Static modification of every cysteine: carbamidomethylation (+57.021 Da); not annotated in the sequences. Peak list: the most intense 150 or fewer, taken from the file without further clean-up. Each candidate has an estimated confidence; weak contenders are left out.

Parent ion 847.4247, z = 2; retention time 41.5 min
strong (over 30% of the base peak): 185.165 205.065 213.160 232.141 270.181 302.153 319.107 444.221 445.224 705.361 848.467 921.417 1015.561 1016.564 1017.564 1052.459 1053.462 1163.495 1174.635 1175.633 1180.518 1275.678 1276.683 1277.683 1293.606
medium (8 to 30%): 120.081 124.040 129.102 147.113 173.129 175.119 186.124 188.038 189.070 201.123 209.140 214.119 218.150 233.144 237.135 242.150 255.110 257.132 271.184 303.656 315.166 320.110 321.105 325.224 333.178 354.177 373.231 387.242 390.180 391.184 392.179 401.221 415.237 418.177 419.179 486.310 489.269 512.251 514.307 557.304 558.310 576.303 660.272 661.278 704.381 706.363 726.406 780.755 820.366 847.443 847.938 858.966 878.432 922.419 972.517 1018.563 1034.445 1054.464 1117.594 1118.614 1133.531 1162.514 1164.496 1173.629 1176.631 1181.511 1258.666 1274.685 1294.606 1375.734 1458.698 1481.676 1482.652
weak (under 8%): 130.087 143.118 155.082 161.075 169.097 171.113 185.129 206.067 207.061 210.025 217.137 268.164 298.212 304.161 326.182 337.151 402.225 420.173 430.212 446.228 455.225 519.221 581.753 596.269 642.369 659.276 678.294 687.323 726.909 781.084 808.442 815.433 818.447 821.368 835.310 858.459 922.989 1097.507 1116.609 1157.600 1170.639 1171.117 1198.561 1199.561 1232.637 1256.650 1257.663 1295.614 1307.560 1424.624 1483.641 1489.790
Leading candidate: VLGMLQMTDESGVDAK
ID confidence: fairly high, 90%
Modified residues: none | Theoretical neutral mass: 1692.8063 Da | Mass error: +16.9 ppm | Bonds covered: 12 of 15 | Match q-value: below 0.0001 | Neutral mass: 1692.835 Da
Peak labels:
129.102: y1-H2O
130.087: y1-NH3
147.113: y1
185.165: a2
201.123: y2-NH3
213.160: b2
218.150: y2
270.181: b3
271.184: b3 M+1
302.153: int(LGM)
315.166: y3-H2O
333.178: y3
373.231: a4
401.221: b4
402.225: b4 M+1
415.237: int(LGML)
430.212: int(GMLQ)
486.310: a5
489.269: y5
514.307: b5
576.303: y6
581.753: y11-H2O++
642.369: b6
820.366: y8
821.368: y8 M+1
921.417: y9
922.419: y9 M+1
1034.445: y10-H2O
1052.459: y10
1053.462: y10 M+1
1054.464: y10 M+2
1162.514: y11-H2O
1163.495: y11-NH3
1164.496: y11-NH3 M+1
1180.518: y11
1293.606: y12
1294.606: y12 M+1
1295.614: y12 M+2
1481.676: y14
Looks chimeric with: GM[Oxidation]NVTGTPTIFLPDGR, 2+, precursor 846.43. Ions: y1 175.119, b2 205.065, y2 232.141, b3 319.107, b4 418.177, y4 444.221, b5 519.221, y5 557.304, y9 1015.561, y10 1116.609, y11 1173.629, y12 1274.685

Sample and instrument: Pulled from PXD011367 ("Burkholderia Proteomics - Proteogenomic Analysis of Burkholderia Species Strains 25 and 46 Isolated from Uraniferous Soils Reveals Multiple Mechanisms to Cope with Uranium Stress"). Taxon: Burkholderia sp. H5.7(2011). The sample: strain: SRS-46; genome: SAMN08567954; material: cells; treatment: untreated (no uranium); dose: 0 µM uranium; time: 1 day; medium: 4 M medium with 0.04% yeast extract. Protein digestion was performed with trypsin. What were the spectra measured on? Q Exactive.